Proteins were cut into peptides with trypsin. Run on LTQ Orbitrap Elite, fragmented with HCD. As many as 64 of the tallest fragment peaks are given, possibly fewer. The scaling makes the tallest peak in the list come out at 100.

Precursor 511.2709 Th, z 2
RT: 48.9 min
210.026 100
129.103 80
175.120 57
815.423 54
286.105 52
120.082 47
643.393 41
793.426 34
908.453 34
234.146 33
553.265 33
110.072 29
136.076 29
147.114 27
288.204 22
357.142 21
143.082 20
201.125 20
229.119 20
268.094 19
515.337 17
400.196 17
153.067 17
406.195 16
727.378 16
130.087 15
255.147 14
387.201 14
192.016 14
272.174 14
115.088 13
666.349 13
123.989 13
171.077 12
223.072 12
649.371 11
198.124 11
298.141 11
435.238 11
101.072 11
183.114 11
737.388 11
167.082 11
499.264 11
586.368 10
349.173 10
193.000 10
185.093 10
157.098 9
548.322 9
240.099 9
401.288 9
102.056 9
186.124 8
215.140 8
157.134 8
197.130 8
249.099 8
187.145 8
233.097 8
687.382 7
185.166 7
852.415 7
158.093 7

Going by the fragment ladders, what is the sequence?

With m/z 511.2709 and charge 2+, the precursor has a neutral mass of 1020.527 Da.

y series from the C-terminal end, starting value H2O + H+ (19.018):
y1 175.120: +156.102 = R
y2 272.174: +97.054 = P
y3 435.238: +163.064 = Y
y4 548.322: +113.084 = L/I
y5 649.371: +101.049 = T
y7 793.426: +144.055 = a gap that could be G + S
y8 908.453: +115.027 = D
Subtract the last y ion from the whole peptide (MH+): 113.08 = L/I

Putting the steps together: LD(144.055 Da)TLYPR. This is not a full sequence. Each L may be isoleucine.

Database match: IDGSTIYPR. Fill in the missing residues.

144.055: GS, 144.053 by calculation
The whole peptide comes to 1020.524 Da, against 1020.527 measured.

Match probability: 0.99
Peaks accounted for: 175.12 [y1+]; 272.17 [y2+]; 435.24 [y3+]; 548.32 [y4+]; 649.37 [y5+]; 793.43 [y7+]; 908.45 [y8+]; 229.12 [b2+]; 158.09 [y1-NH3+]; 255.15 [y2-NH3+]; 201.13 [a2+]; 136.08 [immonium Y]